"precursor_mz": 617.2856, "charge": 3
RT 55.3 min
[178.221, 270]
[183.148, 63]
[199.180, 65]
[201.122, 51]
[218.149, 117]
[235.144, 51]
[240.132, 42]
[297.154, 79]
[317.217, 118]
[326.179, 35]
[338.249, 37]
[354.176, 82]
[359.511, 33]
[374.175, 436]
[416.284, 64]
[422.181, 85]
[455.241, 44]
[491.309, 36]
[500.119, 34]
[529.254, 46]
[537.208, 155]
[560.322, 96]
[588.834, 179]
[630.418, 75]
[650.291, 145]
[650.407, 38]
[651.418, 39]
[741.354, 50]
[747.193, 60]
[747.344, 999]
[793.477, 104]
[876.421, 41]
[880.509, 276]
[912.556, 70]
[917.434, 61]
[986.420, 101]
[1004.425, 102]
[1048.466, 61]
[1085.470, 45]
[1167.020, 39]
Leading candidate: IAK(+114.04)DMEDSVPLDC(+57.02)SR (0.90)
Elemental formula: C74H124N22O29S2; Share of listed intensity explained: 46%; Order not fixed by the main ion series: I1-E6, D7-S8, C13-R15
Ions assigned:
- 374.18: y6++
- 422.18: y3
- 537.21: y4
- 650.29: y5
- 747.34: y6
- 986.42: b8-H2O
- 1004.43: b8
- 1048.47: y9

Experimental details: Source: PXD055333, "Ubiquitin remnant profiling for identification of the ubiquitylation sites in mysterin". This sample is of Homo sapiens origin. Conditions of this sample: strain: HEK293T; material: cells; genotype: mysterin ATPase mutant (K2426A/K2775A) overexpression; extract: K-ε-GG ubiquitin remnant peptide enrichment. Proteins were subjected to digestion with trypsin. The peptide ions were fragmented by HCD; the mass spectrometer was Orbitrap Fusion Lumos.